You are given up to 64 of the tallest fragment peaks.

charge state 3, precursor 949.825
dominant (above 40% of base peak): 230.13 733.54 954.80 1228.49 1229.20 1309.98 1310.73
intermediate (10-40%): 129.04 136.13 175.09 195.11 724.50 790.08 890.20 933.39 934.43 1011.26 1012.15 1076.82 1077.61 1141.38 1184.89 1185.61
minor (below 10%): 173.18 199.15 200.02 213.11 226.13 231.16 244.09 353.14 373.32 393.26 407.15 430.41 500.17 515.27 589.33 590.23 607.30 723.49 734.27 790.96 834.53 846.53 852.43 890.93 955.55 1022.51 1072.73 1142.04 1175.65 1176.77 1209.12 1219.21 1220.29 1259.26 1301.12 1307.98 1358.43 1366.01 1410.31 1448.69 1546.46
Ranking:
#1 TQYSSEMLESLLPGIRDLSLQPVDR, very high
Fragment assignments:
136.13  imm(Y)
175.09  y1
195.11  y3++
213.11  b2-NH3
230.13  b2
393.26  b3
724.50  y13-H2O++
733.54  y13++
790.08  y14++
846.53  y15++
890.20  y16++
954.80  y17++
1011.26  y18++
1076.82  y19++
1141.38  y20++
1175.65  y21-H2O++
1184.89  y21++
1219.21  y22-H2O++
1228.49  y22++
1309.98  y23++

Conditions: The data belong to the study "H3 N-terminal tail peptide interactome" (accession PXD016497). The sample originates from Xenopus laevis. Enzyme: trypsin. The fragmentation method was HCD, and the measurements were made on Orbitrap Fusion. Expect fragment mass errors of up to 0.5 m/z.